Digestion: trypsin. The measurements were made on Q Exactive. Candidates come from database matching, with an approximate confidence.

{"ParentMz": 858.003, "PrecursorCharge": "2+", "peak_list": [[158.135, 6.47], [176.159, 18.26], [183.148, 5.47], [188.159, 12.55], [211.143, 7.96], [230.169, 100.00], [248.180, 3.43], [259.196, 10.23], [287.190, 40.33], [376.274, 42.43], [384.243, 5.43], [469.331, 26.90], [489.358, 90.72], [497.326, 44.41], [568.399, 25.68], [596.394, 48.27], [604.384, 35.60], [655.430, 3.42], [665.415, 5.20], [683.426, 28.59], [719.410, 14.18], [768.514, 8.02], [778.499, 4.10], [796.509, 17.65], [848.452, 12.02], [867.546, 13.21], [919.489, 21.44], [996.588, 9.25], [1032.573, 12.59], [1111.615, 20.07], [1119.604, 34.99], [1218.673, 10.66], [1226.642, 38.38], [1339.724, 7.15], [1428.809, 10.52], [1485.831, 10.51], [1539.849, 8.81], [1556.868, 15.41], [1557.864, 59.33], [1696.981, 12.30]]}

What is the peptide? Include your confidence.
  [TMT6plex]-GPLVSLAEDDLK[TMT6plex]	firm

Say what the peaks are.
mz,ion
376.274,y1+
489.358,y2+
604.384,y3+
719.410,y4+
848.452,y5+
919.489,y6+
1032.573,y7+
1119.604,y8+
1218.673,y9+
1428.809,y11+
287.190,b1+
384.243,b2+
497.326,b3+
596.394,b4+
683.426,b5+
796.509,b6+
867.546,b7+
996.588,b8+
1111.615,b9+
1226.642,b10+
1339.724,b11+
665.415,b5-H2O+
778.499,b6-H2O+
259.196,a1+
469.331,a3+
568.399,a4+
655.430,a5+
768.514,a6+
183.148,internal PL-CO
211.143,internal PL
230.169,cleaved tag

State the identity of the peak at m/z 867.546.
That's b7+ at m/z 867.546, in other words the first 7 residues (GPLVSLA), charge 1+.

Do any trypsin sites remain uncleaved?
No missed sites.